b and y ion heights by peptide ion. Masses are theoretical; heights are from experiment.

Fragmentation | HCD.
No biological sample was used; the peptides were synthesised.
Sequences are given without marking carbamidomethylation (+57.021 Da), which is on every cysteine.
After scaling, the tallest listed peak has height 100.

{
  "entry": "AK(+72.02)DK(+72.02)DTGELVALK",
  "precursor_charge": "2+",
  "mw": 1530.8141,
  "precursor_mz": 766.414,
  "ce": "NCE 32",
  "moz": [147.113, 260.197, 272.160, 331.234, 387.187, 430.302, 543.386, 551.767, 587.304, 702.330, 803.378, 830.498, 860.400, 945.525, 1102.526, 1145.641, 1260.668, 1385.716],
  "abundance": [46.5, 40.1, 100.0, 58.8, 52.6, 19.6, 6.8, 3.8, 2.5, 13.2, 1.2, 10.4, 3.4, 44.2, 2.4, 22.0, 44.8, 3.5],
  "annotation": ["y_1", "y_2", "b_2", "y_3", "b_3", "y_4", "y_5", "b_9^2", "b_4", "b_5", "b_6", "y_8", "b_7", "y_9", "b_9", "y_10", "y_11", "b_12"]
}

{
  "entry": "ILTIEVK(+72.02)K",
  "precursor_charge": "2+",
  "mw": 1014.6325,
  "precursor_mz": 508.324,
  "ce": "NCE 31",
  "moz": [147.113, 227.175, 328.223, 344.716, 347.229, 395.239, 435.271, 441.307, 446.297, 451.781, 575.340, 688.424, 789.472, 902.556],
  "abundance": [11.1, 49.8, 10.8, 1.8, 36.6, 4.9, 0.1, 0.6, 22.7, 0.4, 33.4, 29.0, 100.0, 17.8],
  "annotation": ["y_1", "b_2", "b_3", "y_5^2", "y_2", "y_6^2", "b_7^2", "b_4", "y_3", "y_7^2", "y_4", "y_5", "y_6", "y_7"]
}

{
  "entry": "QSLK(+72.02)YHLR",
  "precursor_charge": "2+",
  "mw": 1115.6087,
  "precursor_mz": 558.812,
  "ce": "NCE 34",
  "moz": [175.119, 216.098, 329.182, 425.262, 529.298, 692.361, 829.420],
  "abundance": [100.0, 7.7, 19.4, 11.6, 30.1, 5.1, 10.5],
  "annotation": ["y_1", "b_2", "b_3", "y_3", "b_4", "b_5", "b_6"]
}

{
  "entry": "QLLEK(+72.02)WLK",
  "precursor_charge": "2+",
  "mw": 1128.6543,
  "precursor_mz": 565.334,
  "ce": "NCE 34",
  "moz": [147.113, 242.150, 260.197, 355.234, 444.763, 446.276, 484.277, 646.392, 684.393, 775.435, 888.519, 983.556, 1001.603],
  "abundance": [52.4, 16.2, 35.0, 7.9, 7.3, 49.4, 2.4, 69.4, 0.9, 86.6, 100.0, 2.7, 12.0],
  "annotation": ["y_1", "b_2", "y_2", "b_3", "y_6^2", "y_3", "b_4", "y_4", "b_5", "y_5", "y_6", "b_7", "y_7"]
}

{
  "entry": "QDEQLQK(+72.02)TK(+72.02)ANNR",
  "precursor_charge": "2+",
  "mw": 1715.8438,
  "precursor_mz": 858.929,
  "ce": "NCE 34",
  "moz": [175.119, 244.093, 289.162, 373.135, 403.205, 474.242, 488.265, 501.194, 552.294, 608.836, 614.278, 672.865, 674.358, 742.337, 775.406, 942.453, 975.522, 1103.580, 1216.664, 1344.723, 1473.766, 1588.792],
  "abundance": [23.8, 16.6, 10.8, 37.0, 25.7, 41.5, 1.6, 12.5, 1.2, 0.7, 8.1, 0.6, 39.5, 3.3, 88.3, 2.1, 90.9, 100.0, 55.0, 19.7, 11.5, 4.2],
  "annotation": ["y_1", "b_2", "y_2", "b_3", "y_3", "y_4", "y_7^2", "b_4", "y_8^2", "y_9^2", "b_5", "y_10^2", "y_5", "b_6", "y_6", "b_7", "y_7", "y_8", "y_9", "y_10", "y_11", "y_12"]
}

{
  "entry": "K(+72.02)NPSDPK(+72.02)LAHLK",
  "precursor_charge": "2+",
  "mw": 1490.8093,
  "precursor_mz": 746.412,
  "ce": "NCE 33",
  "moz": [147.113, 260.197, 315.166, 397.256, 412.219, 439.777, 468.293, 497.290, 499.251, 581.377, 589.332, 614.278, 781.493, 878.546, 993.573, 1080.605, 1177.658, 1291.700],
  "abundance": [13.2, 6.0, 82.1, 17.9, 5.2, 12.3, 16.7, 5.4, 2.6, 11.4, 41.7, 5.1, 3.8, 100.0, 15.7, 16.8, 100.0, 6.9],
  "annotation": ["y_1", "y_2", "b_2", "y_3", "b_3", "y_7^2", "y_4", "y_8^2", "b_4", "y_5", "y_10^2", "b_5", "y_6", "y_7", "y_8", "y_9", "y_10", "y_11"]
}

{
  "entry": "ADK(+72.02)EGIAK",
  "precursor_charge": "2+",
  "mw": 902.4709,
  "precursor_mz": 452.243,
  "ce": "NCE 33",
  "moz": [147.113, 187.071, 218.150, 387.187, 388.255, 573.251, 686.336, 717.414, 832.441],
  "abundance": [39.2, 98.4, 8.1, 6.9, 20.9, 7.5, 3.0, 100.0, 47.5],
  "annotation": ["y_1", "b_2", "y_2", "b_3", "y_4", "b_5", "b_6", "y_6", "y_7"]
}